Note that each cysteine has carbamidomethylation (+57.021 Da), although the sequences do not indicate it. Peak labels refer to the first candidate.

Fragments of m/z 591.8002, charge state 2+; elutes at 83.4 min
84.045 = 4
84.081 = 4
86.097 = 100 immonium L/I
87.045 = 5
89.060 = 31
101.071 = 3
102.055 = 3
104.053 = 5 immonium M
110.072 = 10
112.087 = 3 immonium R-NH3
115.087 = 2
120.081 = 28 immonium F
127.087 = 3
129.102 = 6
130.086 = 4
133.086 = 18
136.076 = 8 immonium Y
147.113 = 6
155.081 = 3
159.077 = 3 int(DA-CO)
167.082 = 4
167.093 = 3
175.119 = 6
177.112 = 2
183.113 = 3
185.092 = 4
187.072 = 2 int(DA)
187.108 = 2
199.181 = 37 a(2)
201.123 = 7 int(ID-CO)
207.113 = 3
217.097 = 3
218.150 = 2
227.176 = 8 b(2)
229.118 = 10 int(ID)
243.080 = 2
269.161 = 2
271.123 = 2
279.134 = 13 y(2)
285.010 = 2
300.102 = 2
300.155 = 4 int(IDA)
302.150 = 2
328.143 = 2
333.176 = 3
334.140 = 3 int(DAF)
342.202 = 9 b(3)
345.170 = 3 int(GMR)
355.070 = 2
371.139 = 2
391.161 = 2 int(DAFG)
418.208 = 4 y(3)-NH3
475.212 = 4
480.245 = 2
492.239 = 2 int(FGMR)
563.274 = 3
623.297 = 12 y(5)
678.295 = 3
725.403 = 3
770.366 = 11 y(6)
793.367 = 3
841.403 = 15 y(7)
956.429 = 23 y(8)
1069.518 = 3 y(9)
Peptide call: IIDAFGMRPY [99%]
Error: -3.8 ppm
Matched intensity: 64%
Bond coverage: 6 of 9
Precursor neutral mass: 1181.586 Da
Peptide ends: one end was not made by the enzyme

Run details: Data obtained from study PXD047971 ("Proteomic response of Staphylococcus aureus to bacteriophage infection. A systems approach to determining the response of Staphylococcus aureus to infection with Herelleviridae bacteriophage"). The sample under study is from Staphylococcus aureus. Experimental condition: strain: SA191REV (sequence type 239); material: cells; medium: LB. Digestion: trypsin. MS/MS acquired on Q Exactive HF.